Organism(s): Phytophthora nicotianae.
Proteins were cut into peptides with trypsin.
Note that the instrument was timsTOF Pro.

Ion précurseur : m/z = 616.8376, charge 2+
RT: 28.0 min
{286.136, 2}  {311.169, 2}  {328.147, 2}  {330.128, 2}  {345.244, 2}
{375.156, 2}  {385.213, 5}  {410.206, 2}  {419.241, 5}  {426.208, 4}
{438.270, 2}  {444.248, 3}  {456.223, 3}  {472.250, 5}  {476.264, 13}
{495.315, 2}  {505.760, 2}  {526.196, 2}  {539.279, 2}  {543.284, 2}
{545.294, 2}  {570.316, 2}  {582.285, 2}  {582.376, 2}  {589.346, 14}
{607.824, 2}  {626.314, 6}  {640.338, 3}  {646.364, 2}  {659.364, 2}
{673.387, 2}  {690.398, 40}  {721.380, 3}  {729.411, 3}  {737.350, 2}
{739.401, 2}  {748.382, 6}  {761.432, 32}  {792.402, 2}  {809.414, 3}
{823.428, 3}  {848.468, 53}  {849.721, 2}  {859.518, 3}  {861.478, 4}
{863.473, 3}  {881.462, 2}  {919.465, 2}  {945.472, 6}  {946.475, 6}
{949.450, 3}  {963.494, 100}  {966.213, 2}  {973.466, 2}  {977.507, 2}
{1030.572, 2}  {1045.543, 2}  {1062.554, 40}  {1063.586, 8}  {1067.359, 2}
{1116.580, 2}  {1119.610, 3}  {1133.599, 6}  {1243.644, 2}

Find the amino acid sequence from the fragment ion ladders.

With m/z 616.8376 and charge 2+, the precursor has a neutral mass of 1231.661 Da.

y-ion ladder, read starting at the C-terminus, from H2O plus a proton (19.018):
y 419.241: +400.223 = an unresolved gap
y 476.264: +57.023 = G
y 589.346: +113.082 = L/I
y 690.398: +101.052 = T
y 761.432: +71.034 = A
y 848.468: +87.036 = S
y 963.494: +115.026 = D
y 1062.554: +99.060 = V
y 1133.599: +71.045 = A
Last y ion to whole peptide (MH+): 99.07 = V

b ions, from the N-terminus, starting at a proton (1.007):
b 385.213: +384.206 = an unresolved gap
b 543.284: +158.071 = tentatively A + S, or G + T, order unknown

These steps get as far as VAVDSATLG[400.223 Da], leaving the gaps open. L stands for leucine or isoleucine, which have the same mass.

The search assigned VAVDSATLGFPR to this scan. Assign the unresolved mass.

Gap 400.223 -> FPR (400.222)
Total: 1231.656 Da calculated, 1231.661 Da from the precursor.

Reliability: 99%
Explained peaks: {"int. DSAT": 375.16, "b4": 385.21, "y3": 419.24, "y4": 476.26, "b6": 543.28, "y5": 589.35, "precursor-H2O(2+)": 607.82, "b7-H2O": 626.31, "y6": 690.40, "b8-H2O": 739.40, "y7": 761.43, "y8": 848.47, "y9-H2O": 945.47, "y9-NH3": 946.48, "y9": 963.49, "y10-NH3": 1045.54, "y10": 1062.55, "y11-NH3": 1116.58, "y11": 1133.60}